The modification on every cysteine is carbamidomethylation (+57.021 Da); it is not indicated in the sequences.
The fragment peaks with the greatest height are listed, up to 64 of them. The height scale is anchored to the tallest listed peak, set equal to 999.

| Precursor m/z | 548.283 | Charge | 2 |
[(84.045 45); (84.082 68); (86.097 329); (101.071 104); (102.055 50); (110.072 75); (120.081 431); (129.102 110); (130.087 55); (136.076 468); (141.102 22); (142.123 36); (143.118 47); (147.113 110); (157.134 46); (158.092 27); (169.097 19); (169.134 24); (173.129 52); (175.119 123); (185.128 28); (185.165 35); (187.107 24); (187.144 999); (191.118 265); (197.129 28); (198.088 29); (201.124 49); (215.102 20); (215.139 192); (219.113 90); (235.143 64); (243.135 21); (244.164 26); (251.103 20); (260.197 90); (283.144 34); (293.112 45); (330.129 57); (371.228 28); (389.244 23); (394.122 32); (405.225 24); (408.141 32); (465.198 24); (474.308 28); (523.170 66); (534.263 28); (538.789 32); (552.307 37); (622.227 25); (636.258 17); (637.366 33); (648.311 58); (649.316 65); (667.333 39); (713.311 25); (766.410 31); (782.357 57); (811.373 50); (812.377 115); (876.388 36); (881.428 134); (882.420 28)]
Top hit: TIVDDYELK
Confidence: high, 99%
Not ruled out: -
Modified residues: none
Molecular formula: C49H78N10O18
Calculated mass: 1094.5496 Da
Matched intensity: 59%
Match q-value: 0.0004
Protein: Cell death abnormality protein 1 (ced-1, Q9XWD6)
Protein positions: 49-57
Species: Caenorhabditis elegans
Precursor neutral mass: 1094.551 Da
Explained peaks: 187.144 (a2), 136.076 (imm. Y), 86.097 (imm. L/I), 215.139 (b2), 881.428 (y7), 147.113 (y1), 129.102 (y1-H2O), 260.197 (y2), 84.082 (imm. K-NH3), 523.170 (int. DDYE), 649.316 (y5-H2O), 330.129 (int. VDD), 782.357 (y6), 130.087 (y1-NH3), 102.055 (imm. E), 84.045 (imm. E-H2O), 293.112 (int. YE), 667.333 (y5), 552.307 (y4), 408.141 (int. DYE), 371.228 (y3-H2O), 197.129 (b2-H2O), 187.107 (int. VD-CO), 389.244 (y3), 243.135 (int. EL), 215.102 (int. VD)

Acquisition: Species listed for the study: Caenorhabditis elegans and Homo sapiens. Digestion was done with trypsin. Acquisition details: instrument Q Exactive HF, fragmentation HCD.